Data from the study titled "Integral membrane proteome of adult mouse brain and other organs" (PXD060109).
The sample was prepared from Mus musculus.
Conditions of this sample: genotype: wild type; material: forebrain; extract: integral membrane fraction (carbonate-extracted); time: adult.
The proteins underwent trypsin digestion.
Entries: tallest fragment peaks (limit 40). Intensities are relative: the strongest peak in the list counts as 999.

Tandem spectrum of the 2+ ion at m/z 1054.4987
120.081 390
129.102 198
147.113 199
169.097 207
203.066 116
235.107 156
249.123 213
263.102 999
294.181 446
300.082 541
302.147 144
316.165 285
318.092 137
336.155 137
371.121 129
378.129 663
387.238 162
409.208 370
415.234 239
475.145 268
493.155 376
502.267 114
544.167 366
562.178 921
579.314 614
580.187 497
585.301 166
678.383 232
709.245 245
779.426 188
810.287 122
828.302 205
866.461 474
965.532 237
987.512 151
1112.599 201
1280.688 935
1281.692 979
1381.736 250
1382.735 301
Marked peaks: 120.081 (Imm-F), 129.102 (y1-H2O), 147.113 (y1), 169.097 (internal-PA), 203.066 (internal-DS), 235.107 (a2), 249.123 (internal-FT), 263.102 (b2), 294.181 (y2), 300.082 (internal-DDS-H2O), 316.165 (internal-PAF), 318.092 (internal-DDS), 336.155 (internal-SFT), 378.129 (b3), 409.208 (y3), 415.234 (internal-PAFV), 475.145 (b4-H2O), 493.155 (b4), 502.267 (internal-PAFVS), 562.178 (b5-H2O), 579.314 (y5), 580.187 (b5), 678.383 (y6), 709.245 (b6-H2O), 779.426 (y7), 810.287 (b7-H2O), 828.302 (b7), 866.461 (y8), 965.532 (y9), 1112.599 (y10), 1280.688 (y12), 1281.692 (y12 iso1), 1381.736 (y13), 1382.735 (y13 iso1)
Best hit: (+27.99)-YADDSFTPAFVSTVGIDFK (very likely)
Elemental formula: C98H138N20O32 | Calculated monoisotopic mass: 2106.9786 Da | Precursor neutral mass: 2106.983 Da